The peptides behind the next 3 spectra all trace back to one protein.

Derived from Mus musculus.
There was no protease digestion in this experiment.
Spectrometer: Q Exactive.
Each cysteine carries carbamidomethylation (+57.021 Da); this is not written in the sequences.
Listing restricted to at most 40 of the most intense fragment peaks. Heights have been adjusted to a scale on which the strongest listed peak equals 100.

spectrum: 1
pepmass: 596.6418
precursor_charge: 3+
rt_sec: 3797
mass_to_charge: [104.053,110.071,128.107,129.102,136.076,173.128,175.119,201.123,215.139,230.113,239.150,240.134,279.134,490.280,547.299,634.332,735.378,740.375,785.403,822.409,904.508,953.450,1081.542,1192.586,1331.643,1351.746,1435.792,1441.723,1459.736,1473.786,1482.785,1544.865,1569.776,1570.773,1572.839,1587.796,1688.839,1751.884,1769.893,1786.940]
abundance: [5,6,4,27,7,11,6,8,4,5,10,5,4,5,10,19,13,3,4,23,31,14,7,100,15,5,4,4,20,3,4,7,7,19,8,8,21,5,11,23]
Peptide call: VTQKSYKMSTSGPRAF
Confidence: 99%
Annotation: 104.053 is Imm-M, 136.076 is Imm-Y, 173.128 is a2, 201.123 is b2, 230.113 is internal-TQ, 490.280 is y4, 547.299 is y5, 634.332 is y6, 735.378 is y7, 785.403 is y14-H2O(2+), 822.409 is y8, 953.450 is y9, 1081.542 is y10, 1331.643 is y12, 1441.723 is y13-H2O, 1459.736 is y13, 1569.776 is y14-H2O, 1570.773 is y14-NH3, 1587.796 is y14, 1688.839 is y15

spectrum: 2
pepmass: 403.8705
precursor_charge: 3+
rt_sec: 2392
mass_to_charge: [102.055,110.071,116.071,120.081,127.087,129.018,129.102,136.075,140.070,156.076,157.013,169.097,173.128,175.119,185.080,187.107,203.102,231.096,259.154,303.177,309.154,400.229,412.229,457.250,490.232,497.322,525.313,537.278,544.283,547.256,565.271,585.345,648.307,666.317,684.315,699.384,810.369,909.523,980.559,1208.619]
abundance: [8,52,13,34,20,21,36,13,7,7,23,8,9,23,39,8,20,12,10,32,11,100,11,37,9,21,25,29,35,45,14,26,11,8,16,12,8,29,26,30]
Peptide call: SSRSFTSGPGAR
Confidence: 99%
Annotation: 120.081 is Imm-F, 175.119 is y1, 303.177 is y3, 400.229 is y4, 457.250 is y5, 537.278 is a5, 544.283 is y6, 547.256 is b5-H2O, 565.271 is b5, 648.307 is b6-H2O, 666.317 is b6, 810.369 is b8

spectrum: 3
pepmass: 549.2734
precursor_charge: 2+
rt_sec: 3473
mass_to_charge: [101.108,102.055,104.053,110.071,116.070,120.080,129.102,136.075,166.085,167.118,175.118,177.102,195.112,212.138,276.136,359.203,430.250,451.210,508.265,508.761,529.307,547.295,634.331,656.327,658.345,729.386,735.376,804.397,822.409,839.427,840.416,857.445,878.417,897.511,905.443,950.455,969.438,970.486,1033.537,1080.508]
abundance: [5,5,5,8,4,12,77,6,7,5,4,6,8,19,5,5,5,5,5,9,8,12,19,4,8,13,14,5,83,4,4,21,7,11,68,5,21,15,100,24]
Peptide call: KM(+15.99)STSGPRAF
Confidence: 99%
Annotation: 101.108 is a1, 104.053 is Imm-M, 120.080 is Imm-F, 166.085 is y1, 212.138 is b2-CH4SO, 276.136 is b2, 547.295 is y5, 634.331 is y6, 735.376 is y7, 804.397 is y8-H2O, 822.409 is y8, 905.443 is y9-CH4SO, 969.438 is y9

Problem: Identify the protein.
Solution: Keratin, type II cytoskeletal 8 (Krt8, P11679).

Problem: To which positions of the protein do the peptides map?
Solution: VTQKSYKMSTSGPRAF (5-20), KMSTSGPRAF (11-20), SSRSFTSGPGAR (21-32).

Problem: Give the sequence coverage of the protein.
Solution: The coverage comes to 28 of 490 residues, or 6%.